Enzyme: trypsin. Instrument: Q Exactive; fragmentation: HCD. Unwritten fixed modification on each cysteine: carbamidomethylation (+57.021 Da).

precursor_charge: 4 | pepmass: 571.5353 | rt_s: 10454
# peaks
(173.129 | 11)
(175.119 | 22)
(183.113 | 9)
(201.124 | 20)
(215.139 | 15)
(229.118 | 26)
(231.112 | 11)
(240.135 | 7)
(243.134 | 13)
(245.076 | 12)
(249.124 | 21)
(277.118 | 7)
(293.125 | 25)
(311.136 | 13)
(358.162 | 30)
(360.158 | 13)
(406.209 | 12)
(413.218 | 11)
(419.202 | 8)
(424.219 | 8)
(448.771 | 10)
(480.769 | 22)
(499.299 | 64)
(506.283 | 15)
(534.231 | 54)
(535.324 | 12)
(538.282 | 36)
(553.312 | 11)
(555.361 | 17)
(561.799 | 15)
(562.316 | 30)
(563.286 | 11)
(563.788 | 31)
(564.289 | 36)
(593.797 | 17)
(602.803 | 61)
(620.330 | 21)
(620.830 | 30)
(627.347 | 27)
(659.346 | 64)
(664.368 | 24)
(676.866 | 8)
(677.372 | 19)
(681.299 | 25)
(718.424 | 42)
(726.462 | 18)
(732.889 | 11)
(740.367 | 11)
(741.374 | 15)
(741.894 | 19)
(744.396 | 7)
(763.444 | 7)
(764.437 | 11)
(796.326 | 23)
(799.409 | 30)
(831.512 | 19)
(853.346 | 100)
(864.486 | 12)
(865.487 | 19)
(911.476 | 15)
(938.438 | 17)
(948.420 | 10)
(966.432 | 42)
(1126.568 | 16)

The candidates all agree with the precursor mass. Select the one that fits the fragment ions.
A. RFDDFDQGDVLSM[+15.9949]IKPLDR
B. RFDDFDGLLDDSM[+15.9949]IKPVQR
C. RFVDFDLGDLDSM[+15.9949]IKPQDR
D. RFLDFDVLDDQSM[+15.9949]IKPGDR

The answer is B, RFDDFDGLLDDSM[+15.9949]IKPVQR. Looking at matched b and y ions, we get 6 for A, 11 for B, 1 for C and 1 for D.

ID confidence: 99%
Assignments: {"175.119": "y1", "419.202": "b3", "499.299": "y4", "534.231": "b4", "593.797": "y10-H2O++", "602.803": "y10++", "627.347": "y11-CH4SO++", "659.346": "y11++", "681.299": "b5", "744.396": "y13++", "796.326": "b6", "853.346": "b7", "938.438": "a8", "948.420": "b8-H2O", "966.432": "b8"}